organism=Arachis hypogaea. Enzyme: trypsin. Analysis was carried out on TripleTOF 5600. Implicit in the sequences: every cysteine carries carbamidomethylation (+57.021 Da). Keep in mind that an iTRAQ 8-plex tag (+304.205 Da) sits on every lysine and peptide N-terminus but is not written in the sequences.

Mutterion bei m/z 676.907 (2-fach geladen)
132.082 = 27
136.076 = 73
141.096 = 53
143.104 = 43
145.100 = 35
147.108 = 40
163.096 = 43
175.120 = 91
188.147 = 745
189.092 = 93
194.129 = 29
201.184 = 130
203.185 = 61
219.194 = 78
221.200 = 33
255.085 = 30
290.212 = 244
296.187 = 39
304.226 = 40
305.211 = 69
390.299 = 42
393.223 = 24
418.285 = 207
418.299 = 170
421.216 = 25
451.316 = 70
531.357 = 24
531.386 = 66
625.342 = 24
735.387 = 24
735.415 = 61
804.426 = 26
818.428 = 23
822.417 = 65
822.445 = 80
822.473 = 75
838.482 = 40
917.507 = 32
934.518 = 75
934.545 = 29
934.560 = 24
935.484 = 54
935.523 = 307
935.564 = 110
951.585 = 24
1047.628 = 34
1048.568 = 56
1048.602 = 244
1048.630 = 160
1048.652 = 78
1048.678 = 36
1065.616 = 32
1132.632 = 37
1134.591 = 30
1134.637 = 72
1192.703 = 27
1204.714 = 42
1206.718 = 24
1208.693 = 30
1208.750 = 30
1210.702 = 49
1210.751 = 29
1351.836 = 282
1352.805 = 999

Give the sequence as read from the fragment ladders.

The neutral mass of the precursor (m/z 676.907, 2+) is 1351.799 Da.

y series from the C-terminal end, starting value H2O + H+ (19.018):
y1 175.120: +156.102 = R
y(n) 735.415: +560.295 = an unread stretch
y(n) 822.445: +87.030 = S
y(n) 935.523: +113.078 = L/I
What is left from the last y ion to MH+: 417.28 = L/I with the terminal +304.21

The b ladder begins at 1.007 (a proton) and is read from the N-terminus:
b1 418.299: +417.292 = L/I with the terminal +304.21
b2 531.386: +113.087 = L/I
b(n) 951.585: +420.199 = an unread stretch
b(n) 1065.616: +114.031 = N
Gap between the last b ion and the whole peptide (MH+, less water): 269.18 = a gap, perhaps L/I + R

Across the two ladders, b 951.585 to the complement of y 735.415: 333.19 = an unread stretch
Across the two ladders, b 1065.616 to the complement of y 175.120: 113.08 = L/I

These steps get as far as LLS[gap 333.19]NLR, leaving the gaps open. L is written for L/I.

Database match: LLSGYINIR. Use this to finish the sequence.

GYI weighs 333.169, for the gap of 333.19.
The whole peptide comes to 1351.813 Da, against 1351.799 measured.

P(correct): 0.99
Assignments:
ion	m/z
Imm-Y	136.08
y1	175.12
tag ion	305.21
a1	390.30
b1	418.30
b2	531.39
y6	735.42
y7-H2O	804.43
y7	822.45
b5	838.48
y8-H2O	917.51
y8	935.52
b6	951.59
b7-H2O	1047.63
b7-NH3	1048.60
b7	1065.62